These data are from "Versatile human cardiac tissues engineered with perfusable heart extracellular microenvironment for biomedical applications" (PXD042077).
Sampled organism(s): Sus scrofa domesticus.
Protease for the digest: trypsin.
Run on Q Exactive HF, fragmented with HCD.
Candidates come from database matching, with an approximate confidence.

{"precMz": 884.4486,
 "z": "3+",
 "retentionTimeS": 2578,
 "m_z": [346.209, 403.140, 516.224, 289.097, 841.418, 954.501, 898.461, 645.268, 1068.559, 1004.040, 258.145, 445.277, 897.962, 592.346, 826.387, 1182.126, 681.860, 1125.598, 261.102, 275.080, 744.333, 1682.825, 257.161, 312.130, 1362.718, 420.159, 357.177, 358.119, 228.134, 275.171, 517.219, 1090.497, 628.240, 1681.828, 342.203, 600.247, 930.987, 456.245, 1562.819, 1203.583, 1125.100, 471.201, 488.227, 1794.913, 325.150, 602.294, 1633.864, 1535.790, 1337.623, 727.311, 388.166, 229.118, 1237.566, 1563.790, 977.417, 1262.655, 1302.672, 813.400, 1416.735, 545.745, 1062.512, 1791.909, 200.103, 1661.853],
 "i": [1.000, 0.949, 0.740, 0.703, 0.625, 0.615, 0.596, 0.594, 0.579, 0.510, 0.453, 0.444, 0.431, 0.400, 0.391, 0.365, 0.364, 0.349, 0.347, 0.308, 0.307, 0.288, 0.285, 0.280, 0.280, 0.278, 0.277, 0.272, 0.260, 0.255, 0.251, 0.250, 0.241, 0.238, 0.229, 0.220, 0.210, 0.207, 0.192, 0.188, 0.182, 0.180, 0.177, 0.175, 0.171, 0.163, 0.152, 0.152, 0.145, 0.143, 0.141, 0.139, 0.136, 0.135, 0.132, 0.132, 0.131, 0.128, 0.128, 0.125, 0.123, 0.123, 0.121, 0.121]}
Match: [+57.0215]-AC[+57.0215]NLEVILGFDGSRDQNIFVAQK
Posterior probability: 60%
Identified fragments: [(346.209, "y3"), (403.140, "b3"), (516.224, "b4"), (289.097, "b2"), (841.418, "y15++"), (954.501, "y17++"), (898.461, "y16++ isotope"), (645.268, "b5"), (1068.559, "y19++"), (1004.040, "y18++"), (258.145, "y2-NH3"), (445.277, "y4"), (897.962, "y16++"), (592.346, "y5"), (1182.126, "y21++"), (681.860, "y12++"), (1125.598, "y20++ isotope"), (261.102, "a2"), (275.080, "internal-C[+57.0215]N"), (744.333, "b6"), (1682.825, "y15 isotope"), (257.161, "y2-H2O"), (1362.718, "y12"), (357.177, "internal-NLE"), (228.134, "internal-NL"), (275.171, "y2"), (628.240, "b5-NH3"), (1681.828, "y15"), (342.203, "internal-LEV"), (456.245, "internal-NLEV"), (1125.100, "y20++"), (488.227, "a4"), (1794.913, "y16"), (727.311, "b6-NH3"), (388.166, "internal-C[+57.0215]NL"), (229.118, "internal-EV"), (200.103, "internal-AQ")]